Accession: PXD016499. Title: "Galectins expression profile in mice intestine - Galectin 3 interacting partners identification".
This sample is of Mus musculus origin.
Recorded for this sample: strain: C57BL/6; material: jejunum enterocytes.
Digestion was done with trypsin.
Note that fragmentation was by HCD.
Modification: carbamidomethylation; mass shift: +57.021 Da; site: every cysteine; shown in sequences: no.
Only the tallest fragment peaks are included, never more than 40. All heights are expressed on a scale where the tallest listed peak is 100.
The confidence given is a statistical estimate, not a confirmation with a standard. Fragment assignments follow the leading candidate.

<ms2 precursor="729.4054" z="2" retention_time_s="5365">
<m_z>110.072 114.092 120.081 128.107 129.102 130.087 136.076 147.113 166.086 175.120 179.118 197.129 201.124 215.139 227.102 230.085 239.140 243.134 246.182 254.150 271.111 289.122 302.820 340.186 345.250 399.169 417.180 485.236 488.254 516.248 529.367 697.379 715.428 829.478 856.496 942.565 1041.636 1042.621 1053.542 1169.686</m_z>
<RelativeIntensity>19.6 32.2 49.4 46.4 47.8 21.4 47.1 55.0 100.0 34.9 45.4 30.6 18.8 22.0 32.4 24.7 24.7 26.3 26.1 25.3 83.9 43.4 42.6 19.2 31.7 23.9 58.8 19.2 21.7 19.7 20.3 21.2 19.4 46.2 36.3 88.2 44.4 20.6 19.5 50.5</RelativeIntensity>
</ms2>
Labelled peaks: a1 114.092 | y1-18 129.102 | y1-17 130.087 | y1 147.113 | y2 246.182 | b2-18 271.111 | b2 289.122 | y3 345.250 | b3-18 399.169 | b3 417.180 | a4 488.254 | b4 516.248 | y5 529.367 | y7 715.428 | y8 829.478 | y9 942.565 | y10 1041.636 | y11 1169.686
Candidates, best first:
* [+42.0106]-VM[+15.9949]QVLNADAIVVK, probability 0.80